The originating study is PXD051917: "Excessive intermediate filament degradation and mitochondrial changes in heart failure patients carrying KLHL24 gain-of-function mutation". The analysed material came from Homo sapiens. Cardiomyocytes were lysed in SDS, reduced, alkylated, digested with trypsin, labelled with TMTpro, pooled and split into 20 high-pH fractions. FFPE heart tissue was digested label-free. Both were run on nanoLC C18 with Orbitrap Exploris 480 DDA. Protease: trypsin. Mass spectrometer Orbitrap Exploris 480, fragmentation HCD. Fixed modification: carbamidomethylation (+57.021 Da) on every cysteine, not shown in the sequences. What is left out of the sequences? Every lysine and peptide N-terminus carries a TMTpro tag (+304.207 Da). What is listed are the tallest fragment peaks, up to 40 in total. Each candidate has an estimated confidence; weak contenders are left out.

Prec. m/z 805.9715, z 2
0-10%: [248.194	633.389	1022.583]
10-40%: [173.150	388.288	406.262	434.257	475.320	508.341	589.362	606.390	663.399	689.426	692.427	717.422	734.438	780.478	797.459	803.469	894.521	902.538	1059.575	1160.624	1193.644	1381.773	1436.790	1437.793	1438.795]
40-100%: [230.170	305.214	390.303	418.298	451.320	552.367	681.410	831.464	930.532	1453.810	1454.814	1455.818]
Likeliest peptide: LGNQNVETK
Estimated confidence: very strong
Theoretical neutral mass: 1609.9285 Da | Explained intensity: 59% | Cleavages seen: 8 of 8 | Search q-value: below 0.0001 | Precursor neutral mass: 1609.928 Da
Peak identities:
b1: 418.30
b5: 831.46
whole tag: 305.21
y2: 552.37
y1: 451.32
y3: 681.41
b6: 930.53
a1: 390.30
b7: 1059.58
b4: 717.42
b3: 589.36
y4: 780.48
y5: 894.52
y8: 1193.64
b2: 475.32
a6: 902.54
a4: 689.43
y3-H2O: 663.40
b8: 1160.62
prec-NH3 2+: 797.46
a5: 803.47
y6: 1022.58